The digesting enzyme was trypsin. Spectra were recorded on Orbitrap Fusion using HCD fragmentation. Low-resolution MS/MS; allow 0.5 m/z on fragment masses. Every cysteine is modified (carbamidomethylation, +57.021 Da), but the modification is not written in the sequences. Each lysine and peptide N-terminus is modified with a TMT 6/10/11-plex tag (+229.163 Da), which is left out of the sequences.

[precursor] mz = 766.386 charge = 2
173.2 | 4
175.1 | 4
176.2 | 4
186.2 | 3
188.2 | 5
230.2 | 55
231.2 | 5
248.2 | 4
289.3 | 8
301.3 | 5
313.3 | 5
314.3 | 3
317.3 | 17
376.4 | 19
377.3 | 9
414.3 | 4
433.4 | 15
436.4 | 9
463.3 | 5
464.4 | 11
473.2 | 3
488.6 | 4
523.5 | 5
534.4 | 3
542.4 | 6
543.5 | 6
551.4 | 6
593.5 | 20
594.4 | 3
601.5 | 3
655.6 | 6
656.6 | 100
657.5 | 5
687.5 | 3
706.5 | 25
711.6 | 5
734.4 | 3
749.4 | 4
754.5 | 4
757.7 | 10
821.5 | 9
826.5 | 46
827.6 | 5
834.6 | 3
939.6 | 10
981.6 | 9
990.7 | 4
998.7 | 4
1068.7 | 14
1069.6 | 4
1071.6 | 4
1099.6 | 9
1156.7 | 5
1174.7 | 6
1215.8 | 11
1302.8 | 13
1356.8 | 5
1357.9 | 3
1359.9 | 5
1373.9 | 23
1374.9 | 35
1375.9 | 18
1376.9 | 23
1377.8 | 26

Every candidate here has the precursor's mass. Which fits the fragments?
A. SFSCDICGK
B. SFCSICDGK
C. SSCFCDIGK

A fits best.

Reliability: 99%
Peak identities: 376.4 y1, 433.4 y2, 593.5 y3, 706.5 y4, 821.5 y5, 981.6 y6, 1068.7 y7, 1215.8 y8, 317.3 b1, 464.4 b2, 551.4 b3, 711.6 b4, 826.5 b5, 939.6 b6, 1099.6 b7, 1156.7 b8, 289.3 a1, 436.4 a2, 523.5 a3, 1071.6 a7, 757.7 precursor-H2O++, 594.4 y3 isotope, 827.6 b5 isotope, 1069.6 y7 isotope